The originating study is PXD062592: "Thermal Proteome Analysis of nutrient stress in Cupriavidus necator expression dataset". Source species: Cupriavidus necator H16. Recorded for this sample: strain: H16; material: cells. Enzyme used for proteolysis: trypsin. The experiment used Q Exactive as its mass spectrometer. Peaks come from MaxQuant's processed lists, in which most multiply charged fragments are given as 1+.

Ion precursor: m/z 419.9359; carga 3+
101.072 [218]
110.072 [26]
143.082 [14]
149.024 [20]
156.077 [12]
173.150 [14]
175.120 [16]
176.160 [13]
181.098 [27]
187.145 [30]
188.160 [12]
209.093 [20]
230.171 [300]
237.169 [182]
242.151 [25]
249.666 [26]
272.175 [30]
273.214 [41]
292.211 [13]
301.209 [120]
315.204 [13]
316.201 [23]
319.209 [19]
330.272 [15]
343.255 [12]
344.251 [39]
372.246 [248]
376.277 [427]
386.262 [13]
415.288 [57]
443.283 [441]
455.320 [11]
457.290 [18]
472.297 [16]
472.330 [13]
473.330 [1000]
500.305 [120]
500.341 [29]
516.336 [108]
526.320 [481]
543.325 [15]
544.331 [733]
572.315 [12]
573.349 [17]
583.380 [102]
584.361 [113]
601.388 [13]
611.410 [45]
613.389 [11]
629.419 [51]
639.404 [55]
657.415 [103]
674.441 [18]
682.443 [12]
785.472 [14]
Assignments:
ion	m/z
y1	376.277
y2	473.330
y2++	237.169
y3	601.388
b1	301.209
b2	372.246
b3	443.283
b4	544.331
b5	657.415
b6	785.472
y2-H2O	455.320
y3-H2O	583.380
y3-NH3	584.361
b4-H2O	526.320
b5-H2O	639.404
a1	273.214
a2	344.251
a3	415.288
a4	516.336
a5	629.419
AA internal	143.082
LQ internal	242.151
imm(Q)	101.072
tag ion	230.171
First choice: [TMT6plex]-AAATLQPK[TMT6plex]
Estimated confidence: 99%
Modified residues: a TMT 6/10/11-plex tag on the N-terminus and a TMT 6/10/11-plex tag on K8; Molecular formula: C51[13C]8H102N12[15N]2O15; Theoretical neutral mass: 1256.7858 Da; Intensity explained: 88%; Bond coverage: 7 of 7; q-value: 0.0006; Source protein: Superoxide dismutase [Cu-Zn] (H16_B1110, Q0K273); Location: 45-52